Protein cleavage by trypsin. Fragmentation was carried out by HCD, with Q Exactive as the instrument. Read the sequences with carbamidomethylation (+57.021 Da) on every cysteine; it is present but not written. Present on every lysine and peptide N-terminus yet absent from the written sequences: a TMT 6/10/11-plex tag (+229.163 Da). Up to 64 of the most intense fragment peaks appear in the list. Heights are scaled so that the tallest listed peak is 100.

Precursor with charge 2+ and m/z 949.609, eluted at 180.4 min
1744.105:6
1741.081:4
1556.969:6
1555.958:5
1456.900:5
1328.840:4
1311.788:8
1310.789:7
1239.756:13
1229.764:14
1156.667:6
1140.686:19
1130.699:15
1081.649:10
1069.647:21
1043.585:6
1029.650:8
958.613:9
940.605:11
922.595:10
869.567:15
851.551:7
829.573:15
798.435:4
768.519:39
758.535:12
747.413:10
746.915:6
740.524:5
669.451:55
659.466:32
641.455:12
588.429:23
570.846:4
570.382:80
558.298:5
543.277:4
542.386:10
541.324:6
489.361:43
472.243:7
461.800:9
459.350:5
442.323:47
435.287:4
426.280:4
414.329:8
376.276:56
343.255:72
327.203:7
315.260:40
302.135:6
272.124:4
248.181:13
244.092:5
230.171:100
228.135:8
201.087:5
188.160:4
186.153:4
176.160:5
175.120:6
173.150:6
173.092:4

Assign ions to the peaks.
376.276 y(1), 489.361 y(2), 588.429 y(3), 659.466 y(4), 758.535 y(5), 829.573 y(6), 958.613 y(7), 1029.650 y(8), 1130.699 y(9), 1229.764 y(10), 1328.840 y(11), 1456.900 y(12), 1555.958 y(13), 343.255 b(1), 442.323 b(2), 570.382 b(3), 669.451 b(4), 768.519 b(5), 869.567 b(6), 940.605 b(7), 1069.647 b(8), 1140.686 b(9), 1239.756 b(10), 1310.789 b(11), 641.455 y(4)-H2O, 851.551 b(6)-H2O, 922.595 b(7)-H2O, 315.260 a(1), 414.329 a(2), 542.386 a(3), 740.524 a(5), 173.092 int TA, 201.087 int AE, 228.135 int VQ, 272.124 int AEA, 302.135 int TAE, 327.203 int VQV, 230.171 intact tag, 1311.788 b(11) 13C, 1556.969 y(13) 13C

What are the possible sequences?
IVQVVTAEAVAVLK
Est. probability: 0.99
Not ruled out: none close

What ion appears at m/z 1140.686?
The peak at m/z 1140.686 belongs to b(9), i.e. the first 9 residues (IVQVVTAEA), charge 1+.

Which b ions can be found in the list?
b1, b2, b3, b4, b5, b6, b7, b8, b9, b10 and b11.